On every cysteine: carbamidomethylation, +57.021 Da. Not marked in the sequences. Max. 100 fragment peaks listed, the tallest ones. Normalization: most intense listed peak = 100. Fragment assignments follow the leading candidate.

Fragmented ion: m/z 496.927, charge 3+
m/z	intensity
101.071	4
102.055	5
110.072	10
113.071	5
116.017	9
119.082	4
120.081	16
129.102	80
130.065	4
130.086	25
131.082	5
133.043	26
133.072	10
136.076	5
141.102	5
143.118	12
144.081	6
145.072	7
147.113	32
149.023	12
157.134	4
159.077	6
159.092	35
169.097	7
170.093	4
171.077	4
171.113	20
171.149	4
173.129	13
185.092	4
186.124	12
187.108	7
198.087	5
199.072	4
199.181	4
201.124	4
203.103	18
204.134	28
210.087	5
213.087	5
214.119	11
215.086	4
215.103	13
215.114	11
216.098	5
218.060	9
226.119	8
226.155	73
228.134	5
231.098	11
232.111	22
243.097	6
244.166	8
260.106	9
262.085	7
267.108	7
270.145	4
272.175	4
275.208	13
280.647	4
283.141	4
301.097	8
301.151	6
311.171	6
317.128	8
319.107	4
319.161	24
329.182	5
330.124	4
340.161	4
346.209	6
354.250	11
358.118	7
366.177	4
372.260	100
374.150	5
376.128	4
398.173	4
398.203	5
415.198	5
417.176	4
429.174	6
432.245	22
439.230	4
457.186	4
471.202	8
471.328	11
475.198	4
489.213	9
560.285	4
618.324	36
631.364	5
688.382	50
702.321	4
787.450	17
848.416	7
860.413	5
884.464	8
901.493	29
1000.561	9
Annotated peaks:
147.113,y1
275.208,y2
372.260,y3
471.328,y4
631.364,y5
688.382,y6
787.450,y7
901.493,y8
1000.561,y9
171.113,b2
228.134,b3
329.182,b4
489.213,b5
702.321,b7
129.102,y1-H2O
130.086,y1-NH3
354.250,y3-H2O
884.464,y8-NH3
311.171,b4-H2O
471.202,b5-H2O
143.118,a2
198.087,internal GGT-H2O
216.098,internal GGT
301.097,internal GTC-H2O
317.128,internal VGC
319.107,internal GTC
374.150,internal CVN
376.128,internal GGTC
475.198,internal TCVN
133.043,C(cam) immonium
Best hit: LGGTCVNVGCVPKK
Confidence in the match: secure
Mods: only the fixed ones | Monoisotopic mass: 1487.7589 Da | Bond coverage: 12 of 13 | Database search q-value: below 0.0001

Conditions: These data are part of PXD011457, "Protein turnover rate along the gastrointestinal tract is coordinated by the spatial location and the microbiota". Sampled organism(s): Mus musculus. Sample conditions: fraction: SAX fraction pH 11. Digestion of the proteins employed trypsin. MS/MS fragmentation: HCD.